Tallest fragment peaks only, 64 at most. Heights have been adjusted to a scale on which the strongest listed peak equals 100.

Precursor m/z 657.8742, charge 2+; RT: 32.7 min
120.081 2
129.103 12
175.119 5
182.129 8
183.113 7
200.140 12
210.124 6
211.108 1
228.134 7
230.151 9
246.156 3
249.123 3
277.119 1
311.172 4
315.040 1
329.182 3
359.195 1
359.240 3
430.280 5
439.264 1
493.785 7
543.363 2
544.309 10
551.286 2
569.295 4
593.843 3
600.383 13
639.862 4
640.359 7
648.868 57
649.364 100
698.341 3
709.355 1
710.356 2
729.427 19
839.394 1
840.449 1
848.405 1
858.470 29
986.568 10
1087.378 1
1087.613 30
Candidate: QVTKEEGLALAR
Confidence: 0.99
Mods: none
Calculated mass: 1313.7303 Da
Matched intensity: 86%
Annotation: y1 175.119, a2 200.140, b2-H2O 210.124, b2-NH3 211.108, b2 228.134, int(TK) 230.151, y2 246.156, b3-H2O 311.172, b3 329.182, int(TKE) 359.195, y3 359.240, y4 430.280, b4-H2O 439.264, y9^2 493.785, y5 543.363, y10^2 544.309, b5-NH3 569.295, y11^2 593.843, y6 600.383, precursor-H2O^2 648.868, precursor-NH3^2 649.364, b6-NH3 698.341, y7 729.427, y8 858.470, y9 986.568, y10 1087.613

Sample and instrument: Origin (species): Homo sapiens. Proteins were cut into peptides with trypsin. Peptide fragmentation: HCD.